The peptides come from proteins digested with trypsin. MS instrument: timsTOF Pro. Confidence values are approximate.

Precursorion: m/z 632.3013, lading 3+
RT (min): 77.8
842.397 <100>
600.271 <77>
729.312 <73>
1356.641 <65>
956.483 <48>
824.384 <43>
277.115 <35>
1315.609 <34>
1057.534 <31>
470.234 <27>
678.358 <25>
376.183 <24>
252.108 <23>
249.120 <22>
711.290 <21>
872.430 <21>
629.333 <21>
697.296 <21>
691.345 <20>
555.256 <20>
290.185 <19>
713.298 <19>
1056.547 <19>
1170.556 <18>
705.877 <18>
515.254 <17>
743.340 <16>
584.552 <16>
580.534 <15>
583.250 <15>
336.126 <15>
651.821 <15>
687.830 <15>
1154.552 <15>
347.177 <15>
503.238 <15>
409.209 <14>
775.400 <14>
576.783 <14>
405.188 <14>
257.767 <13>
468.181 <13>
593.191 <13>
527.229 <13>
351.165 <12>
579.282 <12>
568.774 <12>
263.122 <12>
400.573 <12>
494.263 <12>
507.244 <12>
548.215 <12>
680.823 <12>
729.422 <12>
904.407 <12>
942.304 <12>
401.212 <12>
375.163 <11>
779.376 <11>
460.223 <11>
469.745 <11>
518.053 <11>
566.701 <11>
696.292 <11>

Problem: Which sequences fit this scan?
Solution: FEMLGFNTLLESHNDK
Estimated confidence: 0.99

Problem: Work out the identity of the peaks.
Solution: 376.183 y3 | 600.271 y5 | 729.312 y6 | 842.397 y7 | 1056.547 y9 | 1170.556 y10 | 687.830 y12(2+) | 277.115 b2 | 583.250 y5-NH3 | 711.290 y6-H2O | 824.384 y7-H2O | 576.783 y10-H2O(2+) | 1356.641 y12-H2O | 503.238 b4-H2O | 249.120 a2 | 468.181 internal ESHN

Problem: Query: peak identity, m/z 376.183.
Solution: The annotation at m/z 376.183 is y3, which stands for the last 3 residues (NDK), charge 1+.